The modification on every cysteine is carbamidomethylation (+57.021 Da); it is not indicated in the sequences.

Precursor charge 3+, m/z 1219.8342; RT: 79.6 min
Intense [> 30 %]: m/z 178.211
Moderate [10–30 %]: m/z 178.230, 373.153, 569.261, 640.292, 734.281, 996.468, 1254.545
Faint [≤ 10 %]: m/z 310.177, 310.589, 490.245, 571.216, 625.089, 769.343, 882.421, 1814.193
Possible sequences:
1. [Acetyl]-SGWESYYK[GG]TEGDEEAEEEQEENLEASGDYK: 0.90
Modifications: acetylation on the N-terminus and a diglycine remnant of ubiquitin on K8
Error: +2.7 ppm
Intensity explained: 40%
Bond coverage: 8 of 29
From protein: X-ray repair cross-complementing protein 6 (XRCC6, P12956)
Position in protein: 2-31
Observed mass: 3656.481 Da
Residues whose order the peaks leave open: S1-W3, E4-Q19, S26-D28, Y29-K30
Ion assignments: y2 (310.177); b3 (373.153); y5 (569.261); b5-H2O (571.216); y6 (640.292); b6-H2O (734.281); y7 (769.343); y8 (882.421); y9 (996.468); y11 (1254.545)

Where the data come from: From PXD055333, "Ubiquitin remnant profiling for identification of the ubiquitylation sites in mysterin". The biological source of the sample is Homo sapiens. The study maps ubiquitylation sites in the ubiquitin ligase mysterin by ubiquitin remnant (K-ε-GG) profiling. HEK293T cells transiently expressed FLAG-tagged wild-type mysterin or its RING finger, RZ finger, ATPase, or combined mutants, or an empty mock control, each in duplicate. Recorded for this sample: strain: HEK293T; material: cells; extract: K-ε-GG ubiquitin remnant peptide enrichment. Proteolysis was carried out with trypsin. Fragmentation: HCD; instrument: Orbitrap Fusion Lumos.